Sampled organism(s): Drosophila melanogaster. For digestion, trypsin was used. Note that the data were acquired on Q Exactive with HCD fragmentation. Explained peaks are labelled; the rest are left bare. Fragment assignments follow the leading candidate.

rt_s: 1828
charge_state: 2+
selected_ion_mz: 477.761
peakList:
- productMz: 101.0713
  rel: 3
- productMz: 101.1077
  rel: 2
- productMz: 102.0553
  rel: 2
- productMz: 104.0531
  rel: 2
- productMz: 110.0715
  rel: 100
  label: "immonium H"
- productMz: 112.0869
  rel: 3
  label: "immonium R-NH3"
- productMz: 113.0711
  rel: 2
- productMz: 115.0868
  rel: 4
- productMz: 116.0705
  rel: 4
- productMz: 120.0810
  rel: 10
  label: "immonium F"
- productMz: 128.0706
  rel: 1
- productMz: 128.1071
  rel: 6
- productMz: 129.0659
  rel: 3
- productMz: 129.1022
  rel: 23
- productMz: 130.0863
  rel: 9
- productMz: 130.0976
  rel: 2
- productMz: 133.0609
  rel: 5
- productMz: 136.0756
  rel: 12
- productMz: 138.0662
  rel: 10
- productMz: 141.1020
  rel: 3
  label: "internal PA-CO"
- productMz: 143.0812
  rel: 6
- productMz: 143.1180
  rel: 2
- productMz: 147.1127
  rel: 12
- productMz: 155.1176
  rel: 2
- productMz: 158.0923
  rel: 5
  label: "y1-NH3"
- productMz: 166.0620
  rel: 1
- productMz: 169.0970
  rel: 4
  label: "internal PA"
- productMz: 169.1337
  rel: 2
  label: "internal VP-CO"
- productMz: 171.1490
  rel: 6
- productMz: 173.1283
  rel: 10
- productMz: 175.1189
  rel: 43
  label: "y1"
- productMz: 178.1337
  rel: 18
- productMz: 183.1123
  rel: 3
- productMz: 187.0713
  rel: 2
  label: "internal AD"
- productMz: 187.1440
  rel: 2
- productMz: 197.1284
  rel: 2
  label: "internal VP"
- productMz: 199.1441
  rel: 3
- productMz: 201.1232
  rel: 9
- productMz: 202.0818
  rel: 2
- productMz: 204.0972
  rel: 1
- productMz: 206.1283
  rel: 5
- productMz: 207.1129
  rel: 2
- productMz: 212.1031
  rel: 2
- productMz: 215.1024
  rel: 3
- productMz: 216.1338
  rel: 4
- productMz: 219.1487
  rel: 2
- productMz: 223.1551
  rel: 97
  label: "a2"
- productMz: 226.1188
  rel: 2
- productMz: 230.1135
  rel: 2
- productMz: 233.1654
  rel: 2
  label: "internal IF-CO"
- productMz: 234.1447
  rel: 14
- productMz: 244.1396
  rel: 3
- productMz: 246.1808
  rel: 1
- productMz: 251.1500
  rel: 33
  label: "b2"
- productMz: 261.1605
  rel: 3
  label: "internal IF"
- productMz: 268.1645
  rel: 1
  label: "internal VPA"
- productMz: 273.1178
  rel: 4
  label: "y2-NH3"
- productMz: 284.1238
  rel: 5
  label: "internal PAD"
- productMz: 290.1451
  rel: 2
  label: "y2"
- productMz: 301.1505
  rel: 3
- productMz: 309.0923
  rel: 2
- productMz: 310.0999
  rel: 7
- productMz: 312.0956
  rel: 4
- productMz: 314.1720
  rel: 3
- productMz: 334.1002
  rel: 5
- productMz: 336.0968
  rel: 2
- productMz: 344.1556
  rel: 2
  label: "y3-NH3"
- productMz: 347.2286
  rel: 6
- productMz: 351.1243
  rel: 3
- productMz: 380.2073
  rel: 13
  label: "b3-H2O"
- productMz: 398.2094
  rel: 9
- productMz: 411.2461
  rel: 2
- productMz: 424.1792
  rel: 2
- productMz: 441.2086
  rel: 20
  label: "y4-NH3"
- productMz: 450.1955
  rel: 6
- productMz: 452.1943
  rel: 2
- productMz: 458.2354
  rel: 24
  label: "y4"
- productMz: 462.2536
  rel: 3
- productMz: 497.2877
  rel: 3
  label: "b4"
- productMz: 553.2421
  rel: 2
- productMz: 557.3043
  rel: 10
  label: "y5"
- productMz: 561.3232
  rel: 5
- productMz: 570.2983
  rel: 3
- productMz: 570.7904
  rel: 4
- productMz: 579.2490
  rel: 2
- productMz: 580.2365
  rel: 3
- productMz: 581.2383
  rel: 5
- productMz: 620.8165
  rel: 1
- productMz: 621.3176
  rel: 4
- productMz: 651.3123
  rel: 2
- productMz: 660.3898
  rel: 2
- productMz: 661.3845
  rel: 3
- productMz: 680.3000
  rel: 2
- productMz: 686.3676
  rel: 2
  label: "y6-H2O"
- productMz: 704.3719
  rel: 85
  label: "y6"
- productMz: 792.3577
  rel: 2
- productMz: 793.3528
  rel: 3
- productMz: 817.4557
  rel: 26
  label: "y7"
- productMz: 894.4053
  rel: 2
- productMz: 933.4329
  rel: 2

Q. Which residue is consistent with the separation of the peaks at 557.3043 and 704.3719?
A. It works out to 147.0676, which fits phenylalanine (F) (residue mass 147.0684).

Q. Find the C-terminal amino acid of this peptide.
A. R (arginine).

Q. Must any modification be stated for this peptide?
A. The answer is no.

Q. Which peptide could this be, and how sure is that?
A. HIFVPADR
Match confidence: 0.99